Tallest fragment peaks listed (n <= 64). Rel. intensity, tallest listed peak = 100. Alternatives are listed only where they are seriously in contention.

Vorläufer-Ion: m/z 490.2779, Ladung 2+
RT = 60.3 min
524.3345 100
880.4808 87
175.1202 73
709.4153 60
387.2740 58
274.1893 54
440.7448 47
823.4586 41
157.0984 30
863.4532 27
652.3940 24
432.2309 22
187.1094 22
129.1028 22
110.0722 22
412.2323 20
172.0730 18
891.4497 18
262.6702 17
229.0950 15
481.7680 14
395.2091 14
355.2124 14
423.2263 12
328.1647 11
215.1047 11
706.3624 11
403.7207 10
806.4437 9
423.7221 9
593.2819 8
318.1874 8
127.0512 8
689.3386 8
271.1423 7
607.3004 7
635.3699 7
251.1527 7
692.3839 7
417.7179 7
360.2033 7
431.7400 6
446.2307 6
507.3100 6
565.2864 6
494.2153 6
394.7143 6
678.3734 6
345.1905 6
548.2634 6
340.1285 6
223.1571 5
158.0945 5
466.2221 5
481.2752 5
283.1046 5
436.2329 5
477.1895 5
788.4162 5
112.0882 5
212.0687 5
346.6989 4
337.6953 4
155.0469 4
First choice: VGNGQHIVR
Confidence in the match: 0.99
Modifications: none
Theoretical neutral mass: 978.5359 Da
Matched intensity: 82%
Bond coverage: 8 of 8
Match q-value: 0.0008
Specificity: one end was not made by the enzyme
Order not shown by the fragments: none
Marked peaks:
- 110.0722: Imm-H
- 112.0882: Imm-R-NH3
- 129.1028: a2
- 157.0984: b2
- 158.0945: y1-NH3
- 172.0730: internal GN
- 175.1202: y1
- 223.1571: internal HI-CO
- 229.0950: internal GNG
- 251.1527: internal HI
- 262.6702: y4++
- 271.1423: b3
- 274.1893: y2
- 318.1874: y5-NH3++
- 328.1647: b4
- 346.6989: y6-NH3++
- 355.2124: y6++
- 387.2740: y3
- 403.7207: y7-NH3++
- 412.2323: y7++
- 432.2309: y8-NH3++
- 436.2329: internal GQHI
- 440.7448: y8++
- 481.2752: p-H2O++
- 481.7680: p-NH3++
- 507.3100: y4-NH3
- 524.3345: y4
- 565.2864: a6
- 593.2819: b6
- 635.3699: y5-NH3
- 652.3940: y5
- 678.3734: a7
- 689.3386: b7-NH3
- 692.3839: y6-NH3
- 706.3624: b7
- 709.4153: y6
- 788.4162: b8-NH3
- 823.4586: y7
- 863.4532: y8-NH3
- 880.4808: y8

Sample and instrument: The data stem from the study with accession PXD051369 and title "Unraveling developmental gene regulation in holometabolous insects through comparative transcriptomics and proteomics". Sample: Bombyx mori. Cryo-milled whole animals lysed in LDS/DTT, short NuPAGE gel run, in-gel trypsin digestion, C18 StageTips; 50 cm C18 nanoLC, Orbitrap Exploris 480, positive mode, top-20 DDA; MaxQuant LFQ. Experimental condition: material: whole animal; time: egg, freshly laid (white); stage: egg. The protease used was trypsin. Acquisition details: instrument Orbitrap Exploris 480, fragmentation HCD.